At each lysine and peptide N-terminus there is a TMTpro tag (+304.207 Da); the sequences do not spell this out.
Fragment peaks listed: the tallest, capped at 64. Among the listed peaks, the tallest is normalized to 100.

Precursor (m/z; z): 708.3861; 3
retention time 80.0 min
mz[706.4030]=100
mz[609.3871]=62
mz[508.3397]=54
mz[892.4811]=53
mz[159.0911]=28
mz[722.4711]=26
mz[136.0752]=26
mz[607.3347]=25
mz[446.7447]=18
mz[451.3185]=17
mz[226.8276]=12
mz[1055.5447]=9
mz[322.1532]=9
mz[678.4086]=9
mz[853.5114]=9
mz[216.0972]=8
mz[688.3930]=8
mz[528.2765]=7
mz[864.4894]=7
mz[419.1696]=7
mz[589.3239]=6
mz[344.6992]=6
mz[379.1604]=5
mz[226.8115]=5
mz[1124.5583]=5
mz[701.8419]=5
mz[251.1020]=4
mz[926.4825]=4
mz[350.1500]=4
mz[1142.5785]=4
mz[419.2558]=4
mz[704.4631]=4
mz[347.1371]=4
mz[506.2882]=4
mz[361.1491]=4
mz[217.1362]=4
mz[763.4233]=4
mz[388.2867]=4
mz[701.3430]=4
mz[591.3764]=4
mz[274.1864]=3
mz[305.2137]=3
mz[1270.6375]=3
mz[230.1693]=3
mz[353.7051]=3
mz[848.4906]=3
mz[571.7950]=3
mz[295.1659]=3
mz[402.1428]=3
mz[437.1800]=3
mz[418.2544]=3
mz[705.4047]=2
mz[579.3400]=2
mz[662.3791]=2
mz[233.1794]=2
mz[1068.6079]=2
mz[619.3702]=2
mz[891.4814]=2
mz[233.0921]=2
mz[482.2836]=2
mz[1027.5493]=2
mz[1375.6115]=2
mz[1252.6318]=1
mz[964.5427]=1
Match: NSTVWYSQMLTGK
Estimated probability: 0.99
Alternatives: nothing close
Chemical formula: C83[13C]14H153N19[15N]4O27S | Calculated monoisotopic mass: 2122.1378 Da | Species: Bdellovibrio bacteriovorus | Residues whose order the peaks leave open: none
Assigned peaks: 706.40 (b4), 609.39 (y3), 508.34 (y2), 892.48 (b5), 159.09 (imm. W), 722.47 (y4), 136.08 (imm. Y), 607.33 (b3), 451.32 (y1), 1055.54 (b6), 322.15 (internal WY-CO), 678.41 (a4), 853.51 (y5), 216.10 (internal SQ), 688.39 (b4-H2O), 864.49 (a5), 419.17 (internal WYS-H2O), 589.32 (b3-H2O), 379.16 (internal YSQ), 1124.56 (b7-H2O), 251.10 (internal YS), 350.15 (internal WY), 1142.58 (b7), 419.26 (b1), 704.46 (y4-H2O), 347.14 (internal SQM), 506.29 (b2), 361.15 (internal YSQ-H2O), 591.38 (y3-H2O), 305.21 (cleaved tag), 1270.64 (b8), 437.18 (internal WYS), 418.25 (y5-H2O++), 579.34 (a3), 1068.61 (y7), 233.09 (internal YS-H2O), 482.28 (y6-H2O++), 1027.55 (a6), 1252.63 (b8-H2O), 964.54 (y6-NH3)

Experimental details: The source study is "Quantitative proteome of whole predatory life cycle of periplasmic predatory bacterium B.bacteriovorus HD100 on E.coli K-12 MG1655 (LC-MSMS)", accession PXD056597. The origin of the sample is Bdellovibrio bacteriovorus HD100. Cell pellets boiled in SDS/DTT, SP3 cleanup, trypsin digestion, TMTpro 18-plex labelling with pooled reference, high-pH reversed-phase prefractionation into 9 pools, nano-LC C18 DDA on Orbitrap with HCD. Conditions of this sample: strain: HD100 and K-12 MG1655; material: cell pellet; genotype: wild type; medium: Ca/HEPES buffer. The digest was prepared with trypsin. Which instrument? Orbitrap Fusion Lumos.